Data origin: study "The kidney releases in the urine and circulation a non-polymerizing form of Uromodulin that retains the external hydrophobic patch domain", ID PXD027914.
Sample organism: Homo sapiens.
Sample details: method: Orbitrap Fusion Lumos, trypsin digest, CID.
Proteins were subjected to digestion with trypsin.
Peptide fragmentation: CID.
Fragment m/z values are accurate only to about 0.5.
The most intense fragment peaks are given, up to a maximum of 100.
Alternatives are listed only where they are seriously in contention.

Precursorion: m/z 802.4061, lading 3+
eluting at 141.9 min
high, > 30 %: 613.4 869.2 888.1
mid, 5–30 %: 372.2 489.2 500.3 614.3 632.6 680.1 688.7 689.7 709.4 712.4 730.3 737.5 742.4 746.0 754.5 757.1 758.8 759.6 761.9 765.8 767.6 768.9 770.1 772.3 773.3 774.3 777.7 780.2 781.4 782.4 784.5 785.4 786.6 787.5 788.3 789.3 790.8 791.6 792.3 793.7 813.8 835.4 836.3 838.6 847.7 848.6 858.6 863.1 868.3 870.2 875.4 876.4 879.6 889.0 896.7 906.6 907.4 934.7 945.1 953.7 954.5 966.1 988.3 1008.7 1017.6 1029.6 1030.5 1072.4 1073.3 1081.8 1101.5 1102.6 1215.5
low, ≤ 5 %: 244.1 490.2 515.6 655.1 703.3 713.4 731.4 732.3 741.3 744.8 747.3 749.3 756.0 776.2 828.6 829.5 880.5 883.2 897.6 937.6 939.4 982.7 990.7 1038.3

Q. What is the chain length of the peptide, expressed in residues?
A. 20 residues.

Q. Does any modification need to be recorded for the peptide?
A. The answer is no.

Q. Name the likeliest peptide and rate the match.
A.
#1 YVYNDGYLLNYDLSVLQKPQ - 99%

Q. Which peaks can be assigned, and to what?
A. y2+ (244.1), y3+ (372.2), y4+ (500.3), y5+ (613.4), y5+ M+1 (614.3), y12++ (709.4), y6+ or b6+ (712.4), y7-H2O+ (781.4), y7-NH3+ (782.4), y14-H2O++ or b14-H2O++ (838.6), y14++ or b14++ (847.7), b7+ (875.4), y15++ (876.4), b15-H2O++ (888.1), b16++ (953.7), b8+ (988.3), y17++ (990.7), b9+ (1101.5), b9+ M+1 (1102.6), b10+ (1215.5)

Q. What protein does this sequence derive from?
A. Olfactomedin-4 (OLFM4, Q6UX06), residues 491 to 510.

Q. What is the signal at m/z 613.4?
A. At m/z 613.4 the ion is y5+, which denotes the last 5 residues (LQKPQ), charge 1+.

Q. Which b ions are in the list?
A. b7, b8, b9, b10 and b16.

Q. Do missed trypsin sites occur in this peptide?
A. None present.